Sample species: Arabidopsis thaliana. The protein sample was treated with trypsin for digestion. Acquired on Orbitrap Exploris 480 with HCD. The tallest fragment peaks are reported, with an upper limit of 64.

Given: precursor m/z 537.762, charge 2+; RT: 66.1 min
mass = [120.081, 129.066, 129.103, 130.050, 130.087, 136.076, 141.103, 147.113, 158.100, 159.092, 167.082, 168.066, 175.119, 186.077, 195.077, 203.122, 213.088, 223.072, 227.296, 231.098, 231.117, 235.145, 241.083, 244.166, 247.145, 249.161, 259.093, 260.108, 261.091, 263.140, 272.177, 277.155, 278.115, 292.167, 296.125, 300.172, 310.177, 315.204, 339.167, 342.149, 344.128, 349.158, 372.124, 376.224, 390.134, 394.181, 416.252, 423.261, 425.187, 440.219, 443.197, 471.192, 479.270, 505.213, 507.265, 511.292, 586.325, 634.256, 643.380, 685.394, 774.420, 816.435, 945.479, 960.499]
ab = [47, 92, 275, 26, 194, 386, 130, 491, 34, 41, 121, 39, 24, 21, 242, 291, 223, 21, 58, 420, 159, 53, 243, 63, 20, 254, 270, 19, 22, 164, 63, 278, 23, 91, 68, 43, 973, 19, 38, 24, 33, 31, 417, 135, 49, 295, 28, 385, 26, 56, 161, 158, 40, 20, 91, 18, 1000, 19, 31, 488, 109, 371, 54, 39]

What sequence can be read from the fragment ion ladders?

Precursor record: m/z 537.762 | charge 2+ | neutral mass 1073.509 Da.

y ions in order from the C-terminus, measured from water plus a proton (19.018):
y1 147.113: +128.095 = K
y2 310.177: +163.064 = Y
y3 423.261: +113.084 = L/I
y4 586.325: +163.064 = Y
y5 685.394: +99.069 = V
y6 816.435: +131.041 = M
y7 945.479: +129.044 = E
From the last y ion to the intact peptide (MH+): 129.04 = E

Here is the b series, read from the N-terminus and starting from a proton (1.007):
b2 259.093: +258.086 = maybe E + E
b3 390.134: +131.041 = M

The spectrum is assigned to EEMVYLYK, calculated mass 1073.510 Da. These steps cannot tell L from I.

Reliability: firm
Assignments: 129.103 y1-H2O; 130.087 y1-NH3; 136.076 Imm-Y; 147.113 y1; 203.122 internal-MV-CO; 231.098 a2; 231.117 internal-MV; 235.145 internal-VY-CO; 241.083 b2-H2O; 249.161 internal-YL-CO; 259.093 b2; 261.091 internal-EM; 263.140 internal-VY; 277.155 internal-YL; 292.167 y2-H2O; 310.177 y2; 372.124 b3-H2O; 376.224 internal-VYL; 390.134 b3; 394.181 internal-MVY; 423.261 y3; 440.219 internal-YLY; 471.192 b4-H2O; 507.265 internal-MVYL; 586.325 y4; 634.256 b5-H2O; 685.394 y5; 816.435 y6; 945.479 y7